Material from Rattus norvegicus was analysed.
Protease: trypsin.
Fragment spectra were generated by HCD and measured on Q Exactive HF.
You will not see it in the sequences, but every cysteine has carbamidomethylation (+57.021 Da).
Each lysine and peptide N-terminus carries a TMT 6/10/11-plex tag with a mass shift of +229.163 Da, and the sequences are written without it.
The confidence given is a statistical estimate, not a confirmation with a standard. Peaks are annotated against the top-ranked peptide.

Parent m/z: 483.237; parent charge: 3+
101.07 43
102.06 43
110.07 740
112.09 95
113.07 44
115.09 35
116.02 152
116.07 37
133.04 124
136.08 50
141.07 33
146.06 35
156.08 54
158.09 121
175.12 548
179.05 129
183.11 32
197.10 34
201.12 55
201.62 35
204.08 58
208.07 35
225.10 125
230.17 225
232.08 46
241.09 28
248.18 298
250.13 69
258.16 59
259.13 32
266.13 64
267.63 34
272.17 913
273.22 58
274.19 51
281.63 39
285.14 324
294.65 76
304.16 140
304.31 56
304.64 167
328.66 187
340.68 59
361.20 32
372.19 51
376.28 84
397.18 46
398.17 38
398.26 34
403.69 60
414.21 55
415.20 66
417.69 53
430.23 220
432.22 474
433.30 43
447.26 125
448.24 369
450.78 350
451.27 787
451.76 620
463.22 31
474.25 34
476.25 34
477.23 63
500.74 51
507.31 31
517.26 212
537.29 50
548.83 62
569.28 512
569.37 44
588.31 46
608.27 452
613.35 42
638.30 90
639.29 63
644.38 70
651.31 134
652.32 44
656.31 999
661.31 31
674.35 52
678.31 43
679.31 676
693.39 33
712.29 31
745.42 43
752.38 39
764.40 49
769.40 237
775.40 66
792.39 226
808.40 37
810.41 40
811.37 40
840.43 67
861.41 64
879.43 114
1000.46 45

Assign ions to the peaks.
- 101.07: Q immonium
- 102.06: E immonium
- 110.07: H immonium
- 112.09: R-NH3 immonium
- 133.04: C(cam) immonium
- 158.09: y1-NH3
- 175.12: y1
- 183.11: internal LS-H2O
- 197.10: internal SH-CO
- 201.12: internal LS
- 204.08: internal CA-CO
- 225.10: internal SH
- 230.17: intact tag
- 232.08: internal CA
- 266.13: internal HQ
- 285.14: y4++
- 304.16: y2
- 328.66: y5++
- 414.21: y3-H2O
- 415.20: y3-NH3
- 432.22: y3
- 448.24: b1
- 477.23: precursor-H2O+++
- 500.74: y8++
- 569.28: y4
- 608.27: b2
- 638.30: y5-H2O
- 651.31: a3
- 656.31: y5
- 679.31: b3
- 752.38: y6-NH3
- 764.40: a4
- 769.40: y6
- 792.39: b4
- 840.43: y7
- 861.41: b5-H2O
- 879.43: b5
- 1000.46: y8

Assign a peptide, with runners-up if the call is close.
W(diox)CALSHQER (90%)